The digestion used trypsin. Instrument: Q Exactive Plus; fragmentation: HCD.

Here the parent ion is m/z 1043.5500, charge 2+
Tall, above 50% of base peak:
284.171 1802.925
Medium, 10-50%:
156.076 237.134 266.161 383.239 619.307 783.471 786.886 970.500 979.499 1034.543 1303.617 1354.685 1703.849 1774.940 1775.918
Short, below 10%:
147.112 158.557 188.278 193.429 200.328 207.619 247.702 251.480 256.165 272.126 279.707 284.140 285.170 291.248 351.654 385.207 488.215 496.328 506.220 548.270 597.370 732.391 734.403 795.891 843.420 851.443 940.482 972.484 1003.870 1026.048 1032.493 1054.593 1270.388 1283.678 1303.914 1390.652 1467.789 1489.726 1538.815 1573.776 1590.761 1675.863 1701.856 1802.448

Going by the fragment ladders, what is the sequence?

From precursor m/z 1043.5500 and charge 2+, the neutral mass comes to 2085.085 Da.

y series read C-terminus first; origin at water plus a proton (19.018):
y1 147.112: +128.094 = K
y2 284.171: +137.059 = H
y3 383.239: +99.068 = V
y4 496.328: +113.089 = L/I
y5 597.370: +101.042 = T
y7 783.471: +186.101 = possibly S + V (order not shown)
y9 1054.593: +271.122 = possibly D + R (order not shown)
y11 1283.678: +229.085 = possibly D + N (order not shown)
y13 1467.789: +184.111 = possibly A + L/I (order not shown)
y14 1538.815: +71.026 = A
Subtract the last y ion from the whole peptide (MH+): 547.28 = an unassigned stretch

b fragments, read from the N-terminus, starting with one proton (1.007):
b? 256.165: +255.158 = possibly R + V (order not shown)
b? 385.207: +129.042 = E
b? 548.270: +163.063 = Y
b? 619.307: +71.037 = A
b? 732.391: +113.084 = L/I
b? 1032.493: +300.102 = an unassigned stretch
b? 1303.617: +271.124 = possibly D + R (order not shown)
b? 1390.652: +87.035 = S
b? 1489.726: +99.074 = V
b? 1590.761: +101.035 = T
b? 1703.849: +113.088 = L/I
b? 1802.925: +99.076 = V
MH+ minus water minus the last b ion: 265.16 = possibly H + K (order not shown)

Across the two ladders, b 732.391 to the complement of y 1283.678: 71.03 = A

So far the sequence reads [255.158]EYALA[229.085][271.124]SVTLVHK, with masses in place of the unread parts. Each L may be isoleucine.

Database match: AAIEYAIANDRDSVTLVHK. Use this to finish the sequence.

AAI accounts for the 255.158 gap (calc. 255.158).
ND accounts for the 229.085 gap (calc. 229.070).
RD accounts for the 271.124 gap (calc. 271.128).
The whole peptide comes to 2085.085 Da, against 2085.085 measured.

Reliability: secure
Fragment matches:
m/z 1802.93: b17
m/z 284.17: y2
m/z 1034.54: precursor-H2O++
m/z 266.16: y2-H2O
m/z 1703.85: b16
m/z 383.24: y3
m/z 619.31: b6
m/z 970.50: b18++
m/z 786.89: b15-H2O++
m/z 783.47: y7
m/z 1303.62: b12
m/z 237.13: int(VH)
m/z 597.37: y5
m/z 732.39: b7
m/z 1590.76: b15
m/z 548.27: b5
m/z 851.44: y15++
m/z 1489.73: b14
m/z 1467.79: y13
m/z 1054.59: y9
m/z 1283.68: y11
m/z 795.89: b15++
m/z 385.21: b4
m/z 496.33: y4
m/z 843.42: b16-H2O++
m/z 1538.82: y14
m/z 147.11: y1
m/z 734.40: y13++
m/z 1390.65: b13
m/z 1675.86: a16
m/z 1032.49: b10
m/z 256.17: b3